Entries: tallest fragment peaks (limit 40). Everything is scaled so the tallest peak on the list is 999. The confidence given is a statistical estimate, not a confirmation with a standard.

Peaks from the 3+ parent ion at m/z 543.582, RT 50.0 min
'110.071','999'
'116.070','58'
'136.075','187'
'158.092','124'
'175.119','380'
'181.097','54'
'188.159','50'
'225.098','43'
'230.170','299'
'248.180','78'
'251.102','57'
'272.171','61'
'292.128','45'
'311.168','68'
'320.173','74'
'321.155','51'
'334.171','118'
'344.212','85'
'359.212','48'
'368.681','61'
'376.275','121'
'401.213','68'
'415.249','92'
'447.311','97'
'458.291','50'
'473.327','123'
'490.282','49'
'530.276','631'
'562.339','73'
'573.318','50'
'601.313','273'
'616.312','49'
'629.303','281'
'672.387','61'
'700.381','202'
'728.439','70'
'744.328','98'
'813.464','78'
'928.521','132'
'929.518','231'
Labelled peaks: 175.119: y1; 629.303: y4; 744.328: y5; 344.212: b1; 415.249: b2; 530.276: b3; 334.171: b4++; 158.092: y1-NH3; 320.173: y2-H2O; 321.155: y2-NH3; 368.681: b5-H2O++; 225.098: int. HS; 292.128: int. YQ; 110.071: immonium H; 136.075: immonium Y; 230.170: tag ion
Best match: [+229.1629]-NADHSMN[+0.9840]YQYR, near certain
Elemental formula: C66[13C]4H102N19[15N]O23S
Share of listed intensity explained: 62%
Bonds covered: 7 of 10
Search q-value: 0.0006
Protein: Interleukin enhancer-binding factor 3 (ILF3, Q12906)
Protein positions: 884-894
Observed mass: 1627.724 Da
Order not shown by the fragments: S5-M6, Y8-Y10

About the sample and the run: Species sampled: Homo sapiens. Sample details: strain: KKU-213; material: biliary tract cancer cells; extract: whole proteome. For digestion, trypsin was used. Spectrometer: Q Exactive.